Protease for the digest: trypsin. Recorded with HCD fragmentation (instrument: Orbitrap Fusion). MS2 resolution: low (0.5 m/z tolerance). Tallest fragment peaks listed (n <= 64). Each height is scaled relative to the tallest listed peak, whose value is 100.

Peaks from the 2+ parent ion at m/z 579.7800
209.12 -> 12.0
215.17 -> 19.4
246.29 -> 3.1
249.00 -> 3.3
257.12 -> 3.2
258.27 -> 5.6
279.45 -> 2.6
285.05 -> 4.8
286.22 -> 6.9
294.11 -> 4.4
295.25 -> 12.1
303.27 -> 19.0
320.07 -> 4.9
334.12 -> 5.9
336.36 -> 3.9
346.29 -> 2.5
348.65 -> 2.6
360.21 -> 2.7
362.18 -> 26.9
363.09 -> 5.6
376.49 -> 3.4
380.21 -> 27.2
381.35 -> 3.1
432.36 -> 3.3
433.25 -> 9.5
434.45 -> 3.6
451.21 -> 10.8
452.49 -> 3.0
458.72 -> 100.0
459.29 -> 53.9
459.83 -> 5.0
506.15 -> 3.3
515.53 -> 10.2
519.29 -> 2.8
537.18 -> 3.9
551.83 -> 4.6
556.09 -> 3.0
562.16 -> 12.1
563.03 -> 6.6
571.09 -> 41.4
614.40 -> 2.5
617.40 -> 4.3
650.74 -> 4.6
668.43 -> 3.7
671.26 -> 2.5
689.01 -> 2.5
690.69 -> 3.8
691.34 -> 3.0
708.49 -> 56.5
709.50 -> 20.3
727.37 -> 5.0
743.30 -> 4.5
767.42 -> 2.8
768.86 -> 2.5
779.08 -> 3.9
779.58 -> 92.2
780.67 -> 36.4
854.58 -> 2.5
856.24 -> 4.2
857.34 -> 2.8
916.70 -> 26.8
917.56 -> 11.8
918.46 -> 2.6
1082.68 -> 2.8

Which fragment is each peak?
{"y2 +AR": 246.29, "y3 +G": 303.27, "y4 +E": 432.36, "y6 +EF": 708.49, "y7 +A": 779.58, "y8 +H": 916.70, "y8^2": 458.72, "y9^2 +I": 515.53, "b3 +EIH": 380.21, "b4 +A": 451.21, "b6 +EF": 727.37, "y3-NH3": 286.22, "y6-NH3": 691.34, "b3-H2O": 362.18, "b4-H2O": 433.25, "a2": 215.17, "precursor-H2O^2": 571.09, "b3-H2O isotope": 363.09, "b3 isotope": 381.35, "b4-H2O isotope": 434.45, "y7 isotope": 780.67, "y8 isotope": 917.56}

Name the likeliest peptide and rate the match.
1. EIHAEFEGAR (0.99)